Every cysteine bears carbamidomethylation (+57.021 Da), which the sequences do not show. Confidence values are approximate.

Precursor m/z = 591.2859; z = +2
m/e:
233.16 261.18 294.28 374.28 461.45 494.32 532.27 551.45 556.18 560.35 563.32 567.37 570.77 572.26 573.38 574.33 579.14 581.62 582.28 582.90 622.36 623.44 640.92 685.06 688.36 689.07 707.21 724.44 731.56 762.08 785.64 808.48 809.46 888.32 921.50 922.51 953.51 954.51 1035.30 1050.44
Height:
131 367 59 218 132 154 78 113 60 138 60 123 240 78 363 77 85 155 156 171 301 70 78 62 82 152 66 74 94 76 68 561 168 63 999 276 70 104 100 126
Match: MELWQEAFK
Reliability: 99%
Modifications: none
Formula: C55H80N12O15S
Calculated mass: 1180.5587 Da
Explained intensity: 62%
Peak labels:
921.50: y7+
808.48: y6+
261.18: b2+
622.36: y5+
922.51: y7+ isotope
374.28: b3+
809.46: y6+ isotope
582.28: precursor-H2O++
494.32: y4+
560.35: b4+
461.45: y7++
233.16: a2+
1050.44: y8+
688.36: b5+
532.27: a4+
623.44: y5+ isotope
888.32: b7+
294.28: y2+

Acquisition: The sample derives from Magallana gigas. Sample details: material: gill mitochondria; extract: phosphoprotein-enriched mitochondrial proteins. Digestion of the proteins employed trypsin. The fragment scans are low resolution (about ±0.5 m/z).